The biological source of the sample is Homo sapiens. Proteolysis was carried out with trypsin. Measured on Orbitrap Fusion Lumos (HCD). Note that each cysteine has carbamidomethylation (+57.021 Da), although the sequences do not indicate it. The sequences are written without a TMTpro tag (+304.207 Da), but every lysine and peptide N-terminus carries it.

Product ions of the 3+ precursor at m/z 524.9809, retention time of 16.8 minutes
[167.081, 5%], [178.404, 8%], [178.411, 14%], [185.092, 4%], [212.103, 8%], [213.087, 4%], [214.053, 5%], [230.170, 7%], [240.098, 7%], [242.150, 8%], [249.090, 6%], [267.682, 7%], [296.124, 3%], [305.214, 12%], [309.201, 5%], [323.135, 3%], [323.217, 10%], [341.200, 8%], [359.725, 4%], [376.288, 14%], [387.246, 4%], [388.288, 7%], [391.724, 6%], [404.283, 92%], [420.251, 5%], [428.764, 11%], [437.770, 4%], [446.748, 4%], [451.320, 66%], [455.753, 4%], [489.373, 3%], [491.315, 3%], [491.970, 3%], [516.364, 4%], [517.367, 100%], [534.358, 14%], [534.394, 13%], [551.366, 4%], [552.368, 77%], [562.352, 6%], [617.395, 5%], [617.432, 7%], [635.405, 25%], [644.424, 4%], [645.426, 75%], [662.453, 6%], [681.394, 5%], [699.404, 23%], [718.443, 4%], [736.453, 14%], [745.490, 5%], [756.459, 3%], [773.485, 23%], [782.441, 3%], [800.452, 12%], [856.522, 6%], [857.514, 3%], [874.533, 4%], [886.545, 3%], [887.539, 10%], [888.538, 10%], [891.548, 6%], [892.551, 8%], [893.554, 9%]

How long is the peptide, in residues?
A total of 8 residues.

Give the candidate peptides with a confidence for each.
VLQQTM(ox)TK
P(correct): 99%

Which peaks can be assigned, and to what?
451.320 -> y1, 552.368 -> y2, 699.404 -> y3, 800.452 -> y4, 404.283 -> b1, 517.367 -> b2, 645.426 -> b3, 773.485 -> b4, 874.533 -> b5, 534.358 -> y2-18, 267.682 -> y2-18^2, 635.405 -> y3-64, 681.394 -> y3-18, 341.200 -> y3-18^2, 736.453 -> y4-64, 782.441 -> y4-18, 391.724 -> y4-18^2, 455.753 -> y5-18^2, 756.459 -> b4-17, 856.522 -> b5-18, 857.514 -> b5-17, 376.288 -> a1, 489.373 -> a2, 617.432 -> a3, 745.490 -> a4, 242.150 -> internal-LQ, 249.090 -> internal-TM(ox), 305.214 -> intact tag

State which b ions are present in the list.
b1, b2, b3, b4 and b5.